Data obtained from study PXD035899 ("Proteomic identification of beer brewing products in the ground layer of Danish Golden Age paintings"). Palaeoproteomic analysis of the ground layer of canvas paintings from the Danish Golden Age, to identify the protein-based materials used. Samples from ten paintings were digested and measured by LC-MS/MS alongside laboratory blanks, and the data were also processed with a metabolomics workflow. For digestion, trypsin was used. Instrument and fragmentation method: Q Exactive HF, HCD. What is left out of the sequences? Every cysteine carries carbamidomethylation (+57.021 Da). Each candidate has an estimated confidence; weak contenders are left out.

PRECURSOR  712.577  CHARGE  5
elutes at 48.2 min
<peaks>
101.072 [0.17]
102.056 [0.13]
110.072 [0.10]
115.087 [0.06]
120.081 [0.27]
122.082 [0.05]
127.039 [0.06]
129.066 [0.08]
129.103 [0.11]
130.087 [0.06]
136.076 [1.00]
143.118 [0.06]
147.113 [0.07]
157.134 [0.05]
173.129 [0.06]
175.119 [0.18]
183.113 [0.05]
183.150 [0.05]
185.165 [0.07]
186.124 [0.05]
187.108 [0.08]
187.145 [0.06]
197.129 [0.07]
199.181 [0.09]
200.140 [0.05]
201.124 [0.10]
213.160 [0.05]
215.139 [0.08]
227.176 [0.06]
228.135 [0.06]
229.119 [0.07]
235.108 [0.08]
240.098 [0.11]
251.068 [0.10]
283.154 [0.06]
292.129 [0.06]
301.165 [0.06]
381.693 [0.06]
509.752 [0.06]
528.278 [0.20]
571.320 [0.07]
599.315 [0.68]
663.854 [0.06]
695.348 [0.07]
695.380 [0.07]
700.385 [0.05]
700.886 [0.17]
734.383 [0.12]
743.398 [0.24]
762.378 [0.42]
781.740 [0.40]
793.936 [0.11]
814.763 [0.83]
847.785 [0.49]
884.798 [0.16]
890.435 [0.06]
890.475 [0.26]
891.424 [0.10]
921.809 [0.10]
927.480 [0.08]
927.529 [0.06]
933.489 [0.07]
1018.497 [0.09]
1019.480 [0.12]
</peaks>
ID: RELEAYQQVVDQ[+0.9840]QLRDVSPGYRPITVSPGTR (25%); or RELEAYQQVVDQQ[+0.9840]LRDVSPGYRPITVSPGTR (20%); or RELEAYQQVVDQQLRDVSPGYRPITVSPGTR via the M+1 peak (20%); or RELEAYQ[+0.9840]QVVDQQLRDVSPGYRPITVSPGTR (10%)
Peak identities (top candidate):
101.072,imm Q
102.056,imm E
136.076,imm Y
173.129,int(TV-CO)
175.119,y1
183.113,int(TV-H2O)
187.108,int(VS)
187.145,int(IT-CO)
197.129,int(IT-H2O)
200.140,int(QV-CO)
201.124,int(TV)
215.139,int(IT)
228.135,int(QV)
235.108,int(AY)
292.129,int(YQ)
381.693,b6 2+
509.752,b8 2+
528.278,b4
571.320,a5
599.315,b5
700.385,y19 3+
700.886,y13 2+
734.383,a6
743.398,y20 3+
762.378,b6
781.740,y21 3+
793.936,y15 2+
814.763,y22 3+
847.785,y23 3+
890.435,b7
890.475,y24 3+
927.529,y9
1018.497,b8